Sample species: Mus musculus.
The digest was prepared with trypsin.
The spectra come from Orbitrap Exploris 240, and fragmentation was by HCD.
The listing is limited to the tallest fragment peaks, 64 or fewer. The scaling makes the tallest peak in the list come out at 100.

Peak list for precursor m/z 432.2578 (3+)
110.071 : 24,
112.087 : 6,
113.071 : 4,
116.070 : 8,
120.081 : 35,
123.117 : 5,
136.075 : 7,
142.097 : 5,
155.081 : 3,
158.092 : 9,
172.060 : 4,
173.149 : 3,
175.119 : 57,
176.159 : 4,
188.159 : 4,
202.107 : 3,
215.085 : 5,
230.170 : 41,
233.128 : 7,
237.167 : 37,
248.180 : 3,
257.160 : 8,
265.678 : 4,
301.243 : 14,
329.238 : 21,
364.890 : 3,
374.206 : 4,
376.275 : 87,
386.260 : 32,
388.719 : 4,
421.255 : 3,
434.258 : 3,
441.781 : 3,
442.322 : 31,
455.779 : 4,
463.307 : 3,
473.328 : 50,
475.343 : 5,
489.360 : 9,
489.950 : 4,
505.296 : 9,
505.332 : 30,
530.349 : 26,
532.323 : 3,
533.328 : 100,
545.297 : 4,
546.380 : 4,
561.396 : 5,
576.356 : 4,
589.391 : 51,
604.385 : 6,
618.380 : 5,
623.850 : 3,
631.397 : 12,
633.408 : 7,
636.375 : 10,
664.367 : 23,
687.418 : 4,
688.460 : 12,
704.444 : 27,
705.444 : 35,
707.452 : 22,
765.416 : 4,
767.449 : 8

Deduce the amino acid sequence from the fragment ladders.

For the precursor at m/z 432.2578 in charge state 3+, the neutral mass is 1293.752 Da.

y series, reading in from the C-terminus, initial value water plus a proton (19.018):
y1 376.275: +357.257 = K(+229.16)
y2 473.328: +97.053 = P
y3 530.349: +57.021 = G
y4 631.397: +101.048 = T
Whole peptide (MH+) minus the last y ion: 663.36 = a gap, left open

b series, reading in from the N-terminus, initial value a proton (1.007):
b1 329.238: +328.231 = V with the terminal +229.16
b2 386.260: +57.022 = G
b3 533.328: +147.068 = F
b4 664.367: +131.039 = M
b5 765.416: +101.049 = T
From the final b ion to the whole peptide (MH+ minus water): 511.33 = a gap, left open

The matched sequence, (+229.16)-VGFMTGPK(+229.16), has a theoretical mass of 1293.752 Da.

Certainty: high, 99%
Annotation: 376.275 [y1 +K(+229.16)], 473.328 [y2 +P], 237.167 [y2^2+], 530.349 [y3 +G], 265.678 [y3^2+], 631.397 [y4 +T], 329.238 [b1 +(+229.16)-V], 386.260 [b2 +G], 533.328 [b3 +F], 664.367 [b4 +M], 765.416 [b5 +T], 301.243 [a1], 505.332 [a3], 636.375 [a4], 155.081 [int(GP)], 120.081 [immonium F], 230.170 [intact tag]